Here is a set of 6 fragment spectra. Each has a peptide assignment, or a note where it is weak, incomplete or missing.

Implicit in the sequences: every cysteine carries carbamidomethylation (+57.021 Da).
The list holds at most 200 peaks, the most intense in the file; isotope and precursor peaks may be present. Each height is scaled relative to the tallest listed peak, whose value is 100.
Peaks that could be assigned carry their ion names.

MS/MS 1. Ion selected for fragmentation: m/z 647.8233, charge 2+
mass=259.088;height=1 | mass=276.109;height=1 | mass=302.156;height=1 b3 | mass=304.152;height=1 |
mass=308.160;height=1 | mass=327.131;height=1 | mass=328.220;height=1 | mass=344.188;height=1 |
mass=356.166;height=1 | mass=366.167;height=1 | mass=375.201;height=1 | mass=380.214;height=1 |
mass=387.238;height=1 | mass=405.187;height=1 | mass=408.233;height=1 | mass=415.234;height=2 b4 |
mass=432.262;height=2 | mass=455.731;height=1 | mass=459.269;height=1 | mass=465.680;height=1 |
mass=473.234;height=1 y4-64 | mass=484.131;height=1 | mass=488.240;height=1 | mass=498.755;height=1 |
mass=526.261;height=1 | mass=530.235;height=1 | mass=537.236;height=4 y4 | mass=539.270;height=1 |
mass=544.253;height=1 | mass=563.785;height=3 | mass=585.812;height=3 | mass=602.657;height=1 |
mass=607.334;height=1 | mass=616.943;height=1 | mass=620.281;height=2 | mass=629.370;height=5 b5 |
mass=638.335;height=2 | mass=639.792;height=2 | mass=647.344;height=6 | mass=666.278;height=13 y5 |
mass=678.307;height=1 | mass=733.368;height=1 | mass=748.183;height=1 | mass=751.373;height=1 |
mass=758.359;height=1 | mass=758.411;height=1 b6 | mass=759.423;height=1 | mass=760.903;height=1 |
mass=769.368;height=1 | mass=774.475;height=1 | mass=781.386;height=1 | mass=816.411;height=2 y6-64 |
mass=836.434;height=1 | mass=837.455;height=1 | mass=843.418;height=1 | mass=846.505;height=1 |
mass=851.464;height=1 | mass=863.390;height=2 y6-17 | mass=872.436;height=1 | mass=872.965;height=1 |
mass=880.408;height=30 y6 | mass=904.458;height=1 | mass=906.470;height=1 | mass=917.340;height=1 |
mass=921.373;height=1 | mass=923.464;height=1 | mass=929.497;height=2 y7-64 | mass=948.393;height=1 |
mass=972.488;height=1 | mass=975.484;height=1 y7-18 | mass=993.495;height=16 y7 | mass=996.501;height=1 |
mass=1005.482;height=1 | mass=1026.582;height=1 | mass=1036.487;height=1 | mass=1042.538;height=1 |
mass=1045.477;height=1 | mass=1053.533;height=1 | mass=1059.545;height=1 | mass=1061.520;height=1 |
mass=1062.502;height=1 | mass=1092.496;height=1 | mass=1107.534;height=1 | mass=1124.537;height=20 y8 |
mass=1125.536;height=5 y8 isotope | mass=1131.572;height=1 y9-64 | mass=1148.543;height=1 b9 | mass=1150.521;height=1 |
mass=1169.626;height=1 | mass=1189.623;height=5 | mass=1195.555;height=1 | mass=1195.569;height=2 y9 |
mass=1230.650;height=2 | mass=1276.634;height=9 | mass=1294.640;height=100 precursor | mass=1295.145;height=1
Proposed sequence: VAMIK(hib)ENM(ox)EK (confidence 90%)
PTMs: hydroxyisobutyrylation on K5 and oxidation on M8; Molecular formula: C54H95N13O19S2; Mass error: +0.9 ppm; Protein: Leucine--tRNA ligase, cytoplasmic (Lars1, Q8BMJ2); Protein positions: 995-1004; Order taken from the database: N7-E9

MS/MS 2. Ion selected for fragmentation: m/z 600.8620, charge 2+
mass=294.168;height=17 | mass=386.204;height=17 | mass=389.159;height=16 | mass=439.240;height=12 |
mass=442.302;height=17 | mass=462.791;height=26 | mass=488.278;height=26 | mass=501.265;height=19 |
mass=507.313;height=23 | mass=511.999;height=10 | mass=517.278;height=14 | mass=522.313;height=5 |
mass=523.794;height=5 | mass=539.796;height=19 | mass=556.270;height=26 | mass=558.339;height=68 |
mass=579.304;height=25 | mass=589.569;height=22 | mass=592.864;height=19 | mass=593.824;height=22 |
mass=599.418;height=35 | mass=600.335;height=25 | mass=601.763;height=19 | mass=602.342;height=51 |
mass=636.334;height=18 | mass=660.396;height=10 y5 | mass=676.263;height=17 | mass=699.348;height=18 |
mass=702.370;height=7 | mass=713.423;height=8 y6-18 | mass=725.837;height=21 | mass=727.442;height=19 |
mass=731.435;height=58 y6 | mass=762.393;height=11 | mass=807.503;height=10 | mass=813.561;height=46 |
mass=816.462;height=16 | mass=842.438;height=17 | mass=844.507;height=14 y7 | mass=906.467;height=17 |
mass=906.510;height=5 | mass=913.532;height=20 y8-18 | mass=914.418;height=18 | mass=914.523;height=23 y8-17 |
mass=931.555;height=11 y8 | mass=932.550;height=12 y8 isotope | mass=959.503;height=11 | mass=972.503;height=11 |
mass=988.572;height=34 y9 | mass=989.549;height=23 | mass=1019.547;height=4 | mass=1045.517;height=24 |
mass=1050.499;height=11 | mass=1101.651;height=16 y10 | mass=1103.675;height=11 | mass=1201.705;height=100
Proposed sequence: VLGSIAGK(hib)LEK (confidence 70%); else VLGSIAGKLEK(hib) (confidence 15%)
Protein: Inositol 1,4,5-trisphosphate-gated calcium channel ITPR1 (Itpr1, P11881); Protein positions: 452-462

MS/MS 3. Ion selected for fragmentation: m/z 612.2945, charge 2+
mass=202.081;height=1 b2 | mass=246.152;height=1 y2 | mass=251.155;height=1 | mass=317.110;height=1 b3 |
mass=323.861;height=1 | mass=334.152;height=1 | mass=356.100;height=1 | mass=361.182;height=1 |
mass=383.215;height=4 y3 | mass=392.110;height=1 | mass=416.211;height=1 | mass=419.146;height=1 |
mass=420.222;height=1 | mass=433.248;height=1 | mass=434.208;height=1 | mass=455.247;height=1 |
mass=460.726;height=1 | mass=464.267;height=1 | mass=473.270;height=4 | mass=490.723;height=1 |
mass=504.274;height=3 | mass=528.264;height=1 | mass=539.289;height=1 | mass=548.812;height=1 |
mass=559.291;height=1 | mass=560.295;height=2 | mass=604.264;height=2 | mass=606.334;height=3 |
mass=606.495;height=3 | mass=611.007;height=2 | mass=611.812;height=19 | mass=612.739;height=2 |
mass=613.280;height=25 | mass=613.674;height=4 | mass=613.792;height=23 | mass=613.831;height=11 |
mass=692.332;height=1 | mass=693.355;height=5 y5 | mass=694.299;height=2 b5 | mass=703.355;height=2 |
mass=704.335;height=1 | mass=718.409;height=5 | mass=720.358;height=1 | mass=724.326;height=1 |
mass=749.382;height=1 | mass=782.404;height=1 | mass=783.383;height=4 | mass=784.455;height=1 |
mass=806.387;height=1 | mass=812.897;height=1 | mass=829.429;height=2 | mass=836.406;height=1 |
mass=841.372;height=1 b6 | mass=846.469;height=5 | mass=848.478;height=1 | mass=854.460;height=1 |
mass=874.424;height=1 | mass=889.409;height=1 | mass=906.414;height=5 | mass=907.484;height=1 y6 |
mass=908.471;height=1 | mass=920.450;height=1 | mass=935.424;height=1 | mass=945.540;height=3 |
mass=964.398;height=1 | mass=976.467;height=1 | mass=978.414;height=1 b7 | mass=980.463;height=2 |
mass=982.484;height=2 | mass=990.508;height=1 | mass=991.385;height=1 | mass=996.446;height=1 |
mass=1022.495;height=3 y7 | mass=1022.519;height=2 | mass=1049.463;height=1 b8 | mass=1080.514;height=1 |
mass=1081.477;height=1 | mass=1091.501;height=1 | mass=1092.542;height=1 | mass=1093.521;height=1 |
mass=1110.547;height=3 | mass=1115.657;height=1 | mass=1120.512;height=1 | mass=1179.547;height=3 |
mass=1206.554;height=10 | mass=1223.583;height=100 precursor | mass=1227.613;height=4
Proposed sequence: NSDK(hib)YFHAR (confidence 40%)

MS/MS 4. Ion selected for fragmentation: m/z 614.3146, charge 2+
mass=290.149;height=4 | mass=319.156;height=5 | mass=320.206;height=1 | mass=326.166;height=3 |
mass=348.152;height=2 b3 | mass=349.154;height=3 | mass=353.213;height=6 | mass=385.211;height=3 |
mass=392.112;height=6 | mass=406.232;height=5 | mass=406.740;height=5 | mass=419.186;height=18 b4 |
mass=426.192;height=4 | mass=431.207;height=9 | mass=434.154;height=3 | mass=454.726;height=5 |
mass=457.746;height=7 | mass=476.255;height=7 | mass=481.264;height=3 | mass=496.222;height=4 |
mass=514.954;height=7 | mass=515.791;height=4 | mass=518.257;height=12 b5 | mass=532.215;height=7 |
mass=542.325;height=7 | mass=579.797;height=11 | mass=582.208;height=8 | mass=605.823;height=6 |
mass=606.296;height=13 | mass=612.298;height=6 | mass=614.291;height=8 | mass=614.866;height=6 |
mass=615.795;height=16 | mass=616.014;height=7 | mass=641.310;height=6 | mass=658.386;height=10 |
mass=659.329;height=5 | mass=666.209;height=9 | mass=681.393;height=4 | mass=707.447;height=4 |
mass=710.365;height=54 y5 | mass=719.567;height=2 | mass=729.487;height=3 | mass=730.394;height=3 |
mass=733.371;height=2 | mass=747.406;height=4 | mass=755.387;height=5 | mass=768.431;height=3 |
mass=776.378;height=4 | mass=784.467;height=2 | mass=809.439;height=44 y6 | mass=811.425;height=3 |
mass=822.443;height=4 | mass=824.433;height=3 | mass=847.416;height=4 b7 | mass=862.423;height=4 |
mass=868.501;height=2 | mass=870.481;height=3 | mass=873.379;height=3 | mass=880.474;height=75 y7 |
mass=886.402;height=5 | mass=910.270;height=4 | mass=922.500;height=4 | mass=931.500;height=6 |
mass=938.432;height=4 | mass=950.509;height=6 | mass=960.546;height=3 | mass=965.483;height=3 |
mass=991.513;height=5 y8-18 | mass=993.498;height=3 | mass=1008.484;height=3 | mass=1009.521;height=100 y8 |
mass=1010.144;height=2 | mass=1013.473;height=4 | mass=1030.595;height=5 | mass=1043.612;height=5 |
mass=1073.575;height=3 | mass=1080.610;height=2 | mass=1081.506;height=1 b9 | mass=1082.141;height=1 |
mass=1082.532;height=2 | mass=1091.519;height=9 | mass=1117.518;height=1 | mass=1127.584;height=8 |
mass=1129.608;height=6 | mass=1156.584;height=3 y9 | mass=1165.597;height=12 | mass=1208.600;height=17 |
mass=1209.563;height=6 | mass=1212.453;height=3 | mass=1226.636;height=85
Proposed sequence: AFEAVDK(hib)AYK (confidence 85%)
PTMs: hydroxyisobutyrylation on K7; Molecular formula: C57H86N12O18; Mass error: -3.0 ppm; Protein: DnaJ homolog subfamily C member 8 (Dnajc8, Q6NZB0); Protein positions: 99-108; Order taken from the database: D6-K7, A8-Y9

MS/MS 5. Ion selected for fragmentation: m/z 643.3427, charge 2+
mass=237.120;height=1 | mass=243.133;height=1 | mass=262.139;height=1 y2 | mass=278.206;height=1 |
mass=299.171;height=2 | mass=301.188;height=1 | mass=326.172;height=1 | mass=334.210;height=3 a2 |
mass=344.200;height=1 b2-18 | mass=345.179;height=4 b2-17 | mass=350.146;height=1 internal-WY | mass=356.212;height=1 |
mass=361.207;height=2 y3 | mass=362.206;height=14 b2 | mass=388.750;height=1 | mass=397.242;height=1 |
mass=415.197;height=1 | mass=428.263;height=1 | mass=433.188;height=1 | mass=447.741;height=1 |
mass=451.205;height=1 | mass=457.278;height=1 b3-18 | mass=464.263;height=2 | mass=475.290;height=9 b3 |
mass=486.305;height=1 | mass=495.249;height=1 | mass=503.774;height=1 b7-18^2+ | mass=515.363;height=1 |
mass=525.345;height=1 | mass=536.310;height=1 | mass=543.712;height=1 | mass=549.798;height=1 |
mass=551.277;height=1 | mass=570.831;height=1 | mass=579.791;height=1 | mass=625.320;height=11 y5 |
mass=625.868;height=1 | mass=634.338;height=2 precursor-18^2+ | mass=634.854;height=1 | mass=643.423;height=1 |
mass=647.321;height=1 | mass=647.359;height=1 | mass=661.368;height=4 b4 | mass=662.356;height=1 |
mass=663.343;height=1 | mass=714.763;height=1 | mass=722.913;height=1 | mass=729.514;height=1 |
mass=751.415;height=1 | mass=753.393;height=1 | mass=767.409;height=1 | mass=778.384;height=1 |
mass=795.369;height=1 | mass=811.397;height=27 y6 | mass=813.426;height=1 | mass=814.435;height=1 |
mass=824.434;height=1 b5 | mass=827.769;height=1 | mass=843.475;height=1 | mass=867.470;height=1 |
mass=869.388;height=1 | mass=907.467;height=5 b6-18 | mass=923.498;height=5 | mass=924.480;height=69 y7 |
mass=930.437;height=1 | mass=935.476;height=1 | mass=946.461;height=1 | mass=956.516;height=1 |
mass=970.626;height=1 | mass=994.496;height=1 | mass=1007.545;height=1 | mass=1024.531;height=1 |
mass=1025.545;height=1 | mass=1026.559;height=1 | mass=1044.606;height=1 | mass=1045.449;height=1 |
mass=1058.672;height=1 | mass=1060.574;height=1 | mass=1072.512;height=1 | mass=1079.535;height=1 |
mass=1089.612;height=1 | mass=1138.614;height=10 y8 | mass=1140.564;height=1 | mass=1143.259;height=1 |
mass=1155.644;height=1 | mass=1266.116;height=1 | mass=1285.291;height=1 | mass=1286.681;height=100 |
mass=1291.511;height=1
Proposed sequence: FK(hib)LWYTVDK (confidence 90%)
PTMs: hydroxyisobutyrylation on K2; Molecular formula: C64H92N12O16; Mass error: -3.6 ppm; Protein: NADH-cytochrome b5 reductase 3 (Cyb5r3, Q9DCN2); Protein positions: 233-241; Order taken from the database: D8-K9

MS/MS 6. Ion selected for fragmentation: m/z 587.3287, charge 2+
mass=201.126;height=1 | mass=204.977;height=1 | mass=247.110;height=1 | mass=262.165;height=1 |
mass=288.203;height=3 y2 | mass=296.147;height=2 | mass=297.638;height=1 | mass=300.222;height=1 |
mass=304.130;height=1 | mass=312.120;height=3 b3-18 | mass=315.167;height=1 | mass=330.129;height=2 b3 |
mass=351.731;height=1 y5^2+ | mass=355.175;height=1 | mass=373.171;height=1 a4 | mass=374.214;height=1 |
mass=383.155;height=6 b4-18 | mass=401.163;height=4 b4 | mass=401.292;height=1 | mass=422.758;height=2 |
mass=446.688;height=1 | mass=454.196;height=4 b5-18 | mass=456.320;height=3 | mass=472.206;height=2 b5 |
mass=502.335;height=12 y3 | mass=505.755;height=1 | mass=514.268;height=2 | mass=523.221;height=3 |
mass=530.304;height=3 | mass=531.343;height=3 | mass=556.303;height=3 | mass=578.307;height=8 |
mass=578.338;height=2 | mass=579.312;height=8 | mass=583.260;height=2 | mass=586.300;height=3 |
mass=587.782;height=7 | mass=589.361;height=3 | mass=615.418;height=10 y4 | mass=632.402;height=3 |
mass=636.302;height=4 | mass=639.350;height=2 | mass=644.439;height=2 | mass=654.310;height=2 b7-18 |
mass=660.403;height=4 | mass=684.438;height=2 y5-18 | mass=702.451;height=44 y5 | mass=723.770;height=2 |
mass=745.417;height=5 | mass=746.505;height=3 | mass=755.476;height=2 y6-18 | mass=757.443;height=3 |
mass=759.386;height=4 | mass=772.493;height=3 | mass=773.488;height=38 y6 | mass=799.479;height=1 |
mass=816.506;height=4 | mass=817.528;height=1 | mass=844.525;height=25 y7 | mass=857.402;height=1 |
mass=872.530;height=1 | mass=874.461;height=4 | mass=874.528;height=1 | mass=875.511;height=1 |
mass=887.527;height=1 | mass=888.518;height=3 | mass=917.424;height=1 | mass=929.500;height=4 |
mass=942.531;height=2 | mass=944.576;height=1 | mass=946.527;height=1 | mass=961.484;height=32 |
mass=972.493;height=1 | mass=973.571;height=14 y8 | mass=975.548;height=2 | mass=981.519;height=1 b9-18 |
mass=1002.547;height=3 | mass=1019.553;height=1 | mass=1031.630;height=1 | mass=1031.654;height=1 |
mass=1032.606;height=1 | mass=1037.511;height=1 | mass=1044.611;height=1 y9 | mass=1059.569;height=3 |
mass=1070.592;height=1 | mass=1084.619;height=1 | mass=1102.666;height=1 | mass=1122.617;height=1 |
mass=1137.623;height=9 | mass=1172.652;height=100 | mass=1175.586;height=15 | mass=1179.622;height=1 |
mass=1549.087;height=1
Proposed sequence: EAEAASIK(hib)IR (confidence 90%)
PTMs: hydroxyisobutyrylation on K8; Molecular formula: C50H88N14O18; Mass error: +2.3 ppm; Protein: Vinculin (Vcl, Q64727); Protein positions: 1040-1049; Order taken from the database: I9-R10

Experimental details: Species sampled: Mus musculus. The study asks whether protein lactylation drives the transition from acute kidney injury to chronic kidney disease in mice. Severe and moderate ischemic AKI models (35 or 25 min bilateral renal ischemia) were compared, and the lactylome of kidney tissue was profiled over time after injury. Digestion protease: trypsin. Measurements were performed with timsTOF Pro as the instrument. Where isotope peaks gave a fragment's charge, it was converted to its singly charged m/z.